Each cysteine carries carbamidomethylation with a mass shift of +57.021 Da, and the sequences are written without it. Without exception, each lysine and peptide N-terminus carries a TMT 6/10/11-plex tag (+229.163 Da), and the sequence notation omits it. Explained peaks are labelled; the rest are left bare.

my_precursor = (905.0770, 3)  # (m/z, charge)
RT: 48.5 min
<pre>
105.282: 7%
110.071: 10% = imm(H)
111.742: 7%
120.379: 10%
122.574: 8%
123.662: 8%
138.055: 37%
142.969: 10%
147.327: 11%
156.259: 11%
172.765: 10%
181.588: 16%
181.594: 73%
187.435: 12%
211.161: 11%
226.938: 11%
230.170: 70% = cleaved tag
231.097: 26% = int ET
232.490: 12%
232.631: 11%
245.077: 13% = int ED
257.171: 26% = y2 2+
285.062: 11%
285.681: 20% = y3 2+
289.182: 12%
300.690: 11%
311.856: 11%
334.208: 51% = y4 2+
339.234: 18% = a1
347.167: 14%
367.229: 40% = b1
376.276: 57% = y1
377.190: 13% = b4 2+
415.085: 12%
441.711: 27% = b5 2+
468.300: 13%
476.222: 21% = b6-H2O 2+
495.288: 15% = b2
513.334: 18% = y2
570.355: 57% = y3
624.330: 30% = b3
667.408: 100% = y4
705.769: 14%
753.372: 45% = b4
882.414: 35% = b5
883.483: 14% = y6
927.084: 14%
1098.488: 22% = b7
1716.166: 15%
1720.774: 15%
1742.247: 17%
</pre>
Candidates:
1. HQEEESETEEDEEDTPGHK (prob. 99%)
Modified residues: only the fixed ones; Precursor mass error: +1.9 ppm; Share of listed intensity explained: 63%; Taxon: Homo sapiens; Observed mass: 2712.209 Da

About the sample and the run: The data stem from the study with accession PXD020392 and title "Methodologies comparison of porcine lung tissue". Source organism: Sus scrofa domesticus. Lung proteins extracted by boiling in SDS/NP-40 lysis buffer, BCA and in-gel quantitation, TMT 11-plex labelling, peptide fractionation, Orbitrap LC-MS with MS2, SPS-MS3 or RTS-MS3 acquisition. The sample: material: lung tissue; tmt mix: control and hydrogen sulfide inhalation lung samples; fraction: fraction 4. Digestion: trypsin. For these measurements the instrument was Orbitrap Fusion Lumos and fragmentation was done by HCD.